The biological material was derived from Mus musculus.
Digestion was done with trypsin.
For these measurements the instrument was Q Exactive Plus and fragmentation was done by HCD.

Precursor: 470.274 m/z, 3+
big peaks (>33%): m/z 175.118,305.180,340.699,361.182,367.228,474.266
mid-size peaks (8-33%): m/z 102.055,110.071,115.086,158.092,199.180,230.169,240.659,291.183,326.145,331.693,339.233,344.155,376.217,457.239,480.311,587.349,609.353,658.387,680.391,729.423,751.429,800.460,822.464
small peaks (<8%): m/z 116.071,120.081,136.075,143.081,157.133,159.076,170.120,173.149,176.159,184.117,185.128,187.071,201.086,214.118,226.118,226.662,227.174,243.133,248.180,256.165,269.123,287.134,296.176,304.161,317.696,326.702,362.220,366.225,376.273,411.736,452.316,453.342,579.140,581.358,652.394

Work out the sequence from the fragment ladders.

The precursor has m/z 470.274 and charge 3+, which gives a neutral mass of 1407.800 Da.

The y ions, taken from the C-terminus, build up from water plus a proton (19.018):
y1 175.118: +156.100 = R
y2 304.161: +129.043 = E
y3 361.182: +57.021 = G
y4 474.266: +113.084 = L/I
y5 587.349: +113.083 = L/I
y6 658.387: +71.038 = A
y7 729.423: +71.036 = A
y8 800.460: +71.037 = A
The gap from the last y ion to the whole peptide (MH+) is 608.35, which corresponds to a gap, left open

For the b series, read from the N-terminus and start from a proton (1.007):
b1 367.228: +366.221 = H with the terminal +229.16
b2 480.311: +113.083 = L/I
b3 609.353: +129.042 = E
b4 680.391: +71.038 = A
b5 751.429: +71.038 = A
b6 822.464: +71.035 = A

So the match is [TMT6plex]-HLEAAALLGER, and its mass works out to 1407.804 Da. Note that the steps do not separate L from I.

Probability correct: 99%
Annotation:
- 175.118: y1
- 304.161: y2
- 361.182: y3
- 474.266: y4
- 587.349: y5
- 658.387: y6
- 729.423: y7
- 800.460: y8
- 367.228: b1
- 184.117: b1^2+
- 480.311: b2
- 240.659: b2^2+
- 609.353: b3
- 305.180: b3^2+
- 680.391: b4
- 340.699: b4^2+
- 751.429: b5
- 376.217: b5^2+
- 822.464: b6
- 411.736: b6^2+
- 158.092: y1-NH3
- 287.134: y2-NH3
- 344.155: y3-NH3
- 457.239: y4-NH3
- 296.176: b3-H2O^2+
- 331.693: b4-H2O^2+
- 339.233: a1
- 452.316: a2
- 581.358: a3
- 652.394: a4
- 115.086: AA-CO internal
- 143.081: AA internal
- 157.133: AL-CO internal
- 159.076: GE-CO internal
- 185.128: AL internal
- 187.071: GE internal
- 199.180: LL-CO internal
- 201.086: EA internal
- 214.118: AAA internal
- 227.174: LL internal
- 243.133: LE internal
- 256.165: AAL internal
- 102.055: imm E
- 110.071: imm H
- 230.169: intact tag